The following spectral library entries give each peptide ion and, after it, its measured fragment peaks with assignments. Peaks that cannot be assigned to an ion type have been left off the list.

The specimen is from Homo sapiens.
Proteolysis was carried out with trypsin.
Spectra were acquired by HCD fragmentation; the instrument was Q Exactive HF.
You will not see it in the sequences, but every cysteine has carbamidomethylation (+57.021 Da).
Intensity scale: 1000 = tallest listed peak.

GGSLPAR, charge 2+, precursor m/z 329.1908
moz:60.046, RelativeIntensity:82, annotation:Imm-S / moz:70.067, RelativeIntensity:85, annotation:Imm-P / moz:86.097, RelativeIntensity:490, annotation:Imm-L/I / moz:87.056, RelativeIntensity:100, annotation:a2 / moz:115.051, RelativeIntensity:81, annotation:b2 /
moz:175.120, RelativeIntensity:271, annotation:y1 / moz:184.073, RelativeIntensity:96, annotation:b3-H2O / moz:202.083, RelativeIntensity:118, annotation:b3 / moz:297.155, RelativeIntensity:52, annotation:b4-H2O / moz:325.200, RelativeIntensity:41, annotation:y3-H2O /
moz:326.180, RelativeIntensity:69, annotation:y3-NH3 / moz:343.211, RelativeIntensity:1000, annotation:y3 / moz:456.297, RelativeIntensity:103, annotation:y4 / moz:543.328, RelativeIntensity:83, annotation:y5
ID confidence: 0.95

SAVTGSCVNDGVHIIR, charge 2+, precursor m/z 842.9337
moz:131.082, RelativeIntensity:210, annotation:a2 / moz:159.077, RelativeIntensity:646, annotation:b2 / moz:175.120, RelativeIntensity:820, annotation:y1 / moz:201.125, RelativeIntensity:331, annotation:internal VT / moz:258.147, RelativeIntensity:538, annotation:b3 /
moz:288.205, RelativeIntensity:465, annotation:y2 / moz:359.194, RelativeIntensity:328, annotation:b4 / moz:401.292, RelativeIntensity:296, annotation:y3 / moz:538.351, RelativeIntensity:729, annotation:y4 / moz:663.832, RelativeIntensity:229, annotation:y12^2 /
moz:694.441, RelativeIntensity:900, annotation:y6 / moz:705.854, RelativeIntensity:167, annotation:y13-NH3^2 / moz:714.363, RelativeIntensity:608, annotation:y13^2 / moz:763.892, RelativeIntensity:207, annotation:y14^2 / moz:809.467, RelativeIntensity:321, annotation:y7 /
moz:833.928, RelativeIntensity:182, annotation:precursor-H2O^2 / moz:834.431, RelativeIntensity:281, annotation:precursor-H2O^2 M+1 / moz:923.512, RelativeIntensity:1000, annotation:y8 / moz:1022.571, RelativeIntensity:513, annotation:y9 / moz:1182.611, RelativeIntensity:508, annotation:y10 /
moz:1269.649, RelativeIntensity:389, annotation:y11 / moz:1326.669, RelativeIntensity:810, annotation:y12
ID confidence: 0.99